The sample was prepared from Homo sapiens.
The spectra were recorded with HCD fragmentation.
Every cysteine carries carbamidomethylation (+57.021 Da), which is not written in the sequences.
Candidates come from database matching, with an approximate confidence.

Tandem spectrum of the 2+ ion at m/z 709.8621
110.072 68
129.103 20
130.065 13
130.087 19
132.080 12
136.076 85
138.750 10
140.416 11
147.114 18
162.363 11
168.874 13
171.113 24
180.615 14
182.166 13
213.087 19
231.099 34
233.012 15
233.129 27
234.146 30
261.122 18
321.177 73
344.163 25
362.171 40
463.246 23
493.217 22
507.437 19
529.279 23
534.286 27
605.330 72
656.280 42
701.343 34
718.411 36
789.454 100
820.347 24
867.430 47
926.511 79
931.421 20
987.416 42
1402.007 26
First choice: TPYMHALAAAASSK
Assignment confidence: 99%
Other contenders: -
Formula: C62H99N17O19S; Bonds covered: 10 of 13; Species: Homo sapiens; Order taken from the database: T1-Y3
Peak annotations: 110.072 -> imm(H), 129.103 -> y1-H2O, 130.087 -> y1-NH3, 136.076 -> imm(Y), 147.114 -> y1, 171.113 -> a2, 233.129 -> int. PY-CO, 234.146 -> y2, 261.122 -> int. PY, 321.177 -> y3, 344.163 -> b3-H2O, 362.171 -> b3, 463.246 -> y5, 493.217 -> b4, 529.279 -> y11 2+, 534.286 -> y6, 605.330 -> y7, 701.343 -> precursor-NH3 2+, 718.411 -> y8, 789.454 -> y9, 867.430 -> b8-H2O, 926.511 -> y10